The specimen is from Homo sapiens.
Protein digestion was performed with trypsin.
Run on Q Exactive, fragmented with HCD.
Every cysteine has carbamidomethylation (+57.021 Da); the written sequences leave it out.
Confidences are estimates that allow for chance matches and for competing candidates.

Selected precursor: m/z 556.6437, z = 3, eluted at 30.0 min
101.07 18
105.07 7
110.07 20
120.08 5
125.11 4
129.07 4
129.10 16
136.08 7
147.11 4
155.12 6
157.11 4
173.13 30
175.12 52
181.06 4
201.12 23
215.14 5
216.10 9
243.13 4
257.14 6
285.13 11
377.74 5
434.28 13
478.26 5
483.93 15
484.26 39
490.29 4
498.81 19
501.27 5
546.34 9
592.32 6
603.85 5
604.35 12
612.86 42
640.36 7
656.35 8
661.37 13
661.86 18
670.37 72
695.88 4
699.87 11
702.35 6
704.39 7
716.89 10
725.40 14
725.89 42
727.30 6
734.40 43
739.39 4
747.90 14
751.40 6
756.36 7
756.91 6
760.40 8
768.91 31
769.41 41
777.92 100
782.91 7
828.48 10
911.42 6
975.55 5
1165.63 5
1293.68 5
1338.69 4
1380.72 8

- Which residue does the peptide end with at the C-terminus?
  Arginine, symbol R.

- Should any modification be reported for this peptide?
  No reportable modification.

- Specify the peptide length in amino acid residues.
  Number of residues: 14.

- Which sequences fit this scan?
  #1 LSQDDLEIVRPARR (confident, 99%)

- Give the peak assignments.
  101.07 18 Imm-Q
105.07 7 none
110.07 20 none
120.08 5 none
125.11 4 none
129.07 4 none
129.10 16 none
136.08 7 none
147.11 4 none
155.12 6 none
157.11 4 y1-H2O
173.13 30 a2
175.12 52 y1
181.06 4 none
201.12 23 b2
215.14 5 int. LE-CO
216.10 9 int. SQ
243.13 4 int. LE
257.14 6 none
285.13 11 none
377.74 5 y6 2+
434.28 13 y7 2+
478.26 5 none
483.93 15 none
484.26 39 none
490.29 4 y8-NH3 2+
498.81 19 y8 2+
501.27 5 none
546.34 9 y9-H2O 2+
592.32 6 none
603.85 5 y10-H2O 2+
604.35 12 y10-NH3 2+
612.86 42 y10 2+
640.36 7 none
656.35 8 none
661.37 13 y11-H2O 2+
661.86 18 y11-NH3 2+
670.37 72 y11 2+
695.88 4 none
699.87 11 none
702.35 6 none
704.39 7 none
716.89 10 none
725.40 14 y12-H2O 2+
725.89 42 y12-NH3 2+
727.30 6 none
734.40 43 y12 2+
739.39 4 none
747.90 14 none
751.40 6 none
756.36 7 none
756.91 6 none
760.40 8 none
768.91 31 y13-H2O 2+
769.41 41 y13-NH3 2+
777.92 100 y13 2+
782.91 7 none
828.48 10 none
911.42 6 none
975.55 5 none
1165.63 5 none
1293.68 5 none
1338.69 4 none
1380.72 8 none

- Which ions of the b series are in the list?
  b2.

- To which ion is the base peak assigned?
  mz=777.92; ion=y13 2+; description=the last 13 residues (SQDDLEIVRPARR), charge 2+